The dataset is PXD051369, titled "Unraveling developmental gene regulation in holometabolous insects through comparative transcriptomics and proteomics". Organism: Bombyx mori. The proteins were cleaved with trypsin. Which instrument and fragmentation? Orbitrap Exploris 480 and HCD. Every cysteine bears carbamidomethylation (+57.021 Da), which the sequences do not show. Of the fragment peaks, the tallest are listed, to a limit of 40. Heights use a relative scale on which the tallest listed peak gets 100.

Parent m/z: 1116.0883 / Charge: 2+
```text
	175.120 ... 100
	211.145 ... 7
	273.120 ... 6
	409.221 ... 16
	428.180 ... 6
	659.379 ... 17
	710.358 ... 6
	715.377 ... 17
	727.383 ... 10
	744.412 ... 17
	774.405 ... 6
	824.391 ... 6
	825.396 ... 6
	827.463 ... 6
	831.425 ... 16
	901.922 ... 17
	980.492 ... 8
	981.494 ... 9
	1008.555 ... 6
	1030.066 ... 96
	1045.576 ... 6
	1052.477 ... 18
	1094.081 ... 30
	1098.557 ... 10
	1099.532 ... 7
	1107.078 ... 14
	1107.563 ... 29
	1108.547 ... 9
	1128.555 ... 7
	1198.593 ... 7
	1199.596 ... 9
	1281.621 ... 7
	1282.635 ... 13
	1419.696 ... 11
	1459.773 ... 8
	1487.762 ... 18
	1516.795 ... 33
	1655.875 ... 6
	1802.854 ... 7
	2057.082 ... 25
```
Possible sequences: {"GDATTLRPTCITTVPLIMDR": "strong"}
Modifications: only the fixed ones; Chemical formula: C94H163N27O31S2; Mass error: +7.6 ppm; Matched intensity: 57%; Cleavages seen: 5 of 19; Neutral mass: 2230.162 Da; Residues whose order the peaks leave open: G1-D2, A3-R7, P8-I11, T12-V14, P15-D19
Matched peaks: 175.120 [y1+] | 211.145 [int. PL] | 273.120 [y2-NH3+] | 428.180 [b5-H2O+] | 715.377 [b7+] | 727.383 [y6-NH3+] | 744.412 [y6+] | 1030.066 [y18++] | 1045.576 [y9+] | 1107.078 [p-H2O++] | 1107.563 [p-NH3++] | 1459.773 [a14+] | 1487.762 [b14+] | 1516.795 [y13+] | 1655.875 [y14-NH3+]